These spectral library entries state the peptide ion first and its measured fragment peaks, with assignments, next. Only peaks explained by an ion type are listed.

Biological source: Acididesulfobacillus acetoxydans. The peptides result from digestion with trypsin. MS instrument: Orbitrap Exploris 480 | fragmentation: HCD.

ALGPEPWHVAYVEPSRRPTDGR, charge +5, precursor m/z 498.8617
* pico 110.072 intens. 11 "immonium H"
* pico 127.087 intens. 36 "GP-CO internal"
* pico 155.082 intens. 37 "GP internal"
* pico 157.134 intens. 100 "a2"
* pico 175.121 intens. 7 "y1"
* pico 185.130 intens. 31 "b2"
* pico 199.109 intens. 12 "PT internal"
* pico 227.104 intens. 13 "PE internal"
* pico 232.142 intens. 22 "y2"
* pico 284.125 intens. 17 "GPE internal"
* pico 347.858 intens. 20 "y9+++"
* pico 421.202 intens. 8 "PWH internal"
* pico 450.633 intens. 13 "y19^5"
* pico 450.830 intens. 11 "y19^5 M+1"
* pico 451.033 intens. 12 "y19^5 M+2"
* pico 478.252 intens. 7 "y12+++"
* pico 501.929 intens. 21 "y13+++"
* pico 512.772 intens. 8 "y9-NH3++"
* pico 521.283 intens. 10 "y9++"
* pico 577.295 intens. 61 "y10-NH3++"
* pico 580.639 intens. 47 "y15+++"
* pico 642.667 intens. 19 "y16+++"
* pico 643.002 intens. 28 "y16+++ M+1"
* pico 675.018 intens. 93 "y17+++"
* pico 718.029 intens. 14 "y18+++"
* pico 743.388 intens. 6 "y13-H2O++"
* pico 743.887 intens. 8 "y13-NH3++"
* pico 752.388 intens. 19 "y13++"
* pico 792.920 intens. 8 "y14-H2O++"
* pico 801.923 intens. 16 "y14++"
* pico 861.946 intens. 8 "y15-NH3++"
* pico 870.454 intens. 11 "y15++"
Chance of being right: 0.99